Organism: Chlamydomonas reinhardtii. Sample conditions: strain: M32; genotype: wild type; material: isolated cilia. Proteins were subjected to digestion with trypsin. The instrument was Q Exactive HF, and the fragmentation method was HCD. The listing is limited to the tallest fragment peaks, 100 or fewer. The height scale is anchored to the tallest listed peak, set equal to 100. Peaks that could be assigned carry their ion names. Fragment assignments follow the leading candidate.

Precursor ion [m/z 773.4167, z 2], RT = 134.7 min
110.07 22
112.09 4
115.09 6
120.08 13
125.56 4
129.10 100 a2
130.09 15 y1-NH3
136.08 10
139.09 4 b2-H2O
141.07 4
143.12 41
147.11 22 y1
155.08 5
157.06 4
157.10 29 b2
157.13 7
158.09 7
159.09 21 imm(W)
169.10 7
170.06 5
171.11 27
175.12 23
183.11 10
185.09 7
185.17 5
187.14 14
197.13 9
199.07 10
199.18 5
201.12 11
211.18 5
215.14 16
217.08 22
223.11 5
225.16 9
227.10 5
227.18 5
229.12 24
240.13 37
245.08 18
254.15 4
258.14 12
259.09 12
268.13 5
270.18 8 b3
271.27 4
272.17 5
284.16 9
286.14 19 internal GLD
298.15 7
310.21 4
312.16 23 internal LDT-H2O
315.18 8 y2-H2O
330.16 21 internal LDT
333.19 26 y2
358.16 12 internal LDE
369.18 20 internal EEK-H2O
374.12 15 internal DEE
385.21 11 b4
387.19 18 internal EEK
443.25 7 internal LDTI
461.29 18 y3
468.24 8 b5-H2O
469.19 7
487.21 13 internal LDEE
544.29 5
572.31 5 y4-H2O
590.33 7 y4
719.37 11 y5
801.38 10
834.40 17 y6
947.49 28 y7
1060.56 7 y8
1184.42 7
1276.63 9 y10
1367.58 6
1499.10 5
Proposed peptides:
1) VGLDTILDEEKWK (99%)
Mods: none | Calculated monoisotopic mass: 1544.8086 Da | Matched intensity: 50% | Backbone bonds with an ion: 11 of 12 | Protein: Pyruvate kinase (CHLRE_05g234700v5, A0A2K3DST4) | Protein positions: 1249-1261